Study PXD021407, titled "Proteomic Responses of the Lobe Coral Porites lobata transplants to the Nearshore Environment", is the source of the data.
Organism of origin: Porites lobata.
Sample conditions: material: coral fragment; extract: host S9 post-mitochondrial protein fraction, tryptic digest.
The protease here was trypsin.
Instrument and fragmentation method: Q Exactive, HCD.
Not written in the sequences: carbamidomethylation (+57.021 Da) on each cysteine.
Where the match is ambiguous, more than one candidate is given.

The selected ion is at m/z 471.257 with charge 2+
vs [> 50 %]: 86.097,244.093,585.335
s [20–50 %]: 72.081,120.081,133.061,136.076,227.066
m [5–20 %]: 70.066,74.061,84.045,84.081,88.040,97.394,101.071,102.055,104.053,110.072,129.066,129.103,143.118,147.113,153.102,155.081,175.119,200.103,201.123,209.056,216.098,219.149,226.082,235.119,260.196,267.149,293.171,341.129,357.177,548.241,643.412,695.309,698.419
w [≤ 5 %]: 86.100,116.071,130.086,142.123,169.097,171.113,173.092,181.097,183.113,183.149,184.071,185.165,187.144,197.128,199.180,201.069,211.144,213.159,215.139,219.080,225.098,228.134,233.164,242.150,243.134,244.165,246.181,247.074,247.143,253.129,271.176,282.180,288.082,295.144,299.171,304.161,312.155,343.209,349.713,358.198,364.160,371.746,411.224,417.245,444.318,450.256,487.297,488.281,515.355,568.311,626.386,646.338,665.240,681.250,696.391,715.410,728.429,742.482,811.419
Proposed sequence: DQLPAIER, 0.99
Elemental formula: C40H68N12O14; Monoisotopic mass: 940.4978 Da; Cleavages seen: 6 of 7; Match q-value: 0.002; Protein: VOC domain-containing protein (PLOB_00017584, A0ABN8NH08); Protein's organism: Porites lobata; Precursor neutral mass: 940.499 Da; Specificity: one end was not made by the enzyme
Annotation: 175.12 = y1, 304.16 = y2, 417.25 = y3, 488.28 = y4, 585.34 = y5, 293.17 = y5(2+), 698.42 = y6, 349.71 = y6(2+), 244.09 = b2, 357.18 = b3, 568.31 = y5-NH3, 226.08 = b2-H2O, 227.07 = b2-NH3, 88.04 = a1, 216.10 = a2, 169.10 = int PA, 183.15 = int LP-CO, 211.14 = int LP, 215.14 = int IE-CO, 242.15 = int QL, 243.13 = int IE, 282.18 = int LPA, 411.22 = int PAIE, 70.07 = immonium P, 84.05 = immonium E-H2O, 86.10 = immonium L/I, 101.07 = immonium Q, 102.06 = immonium E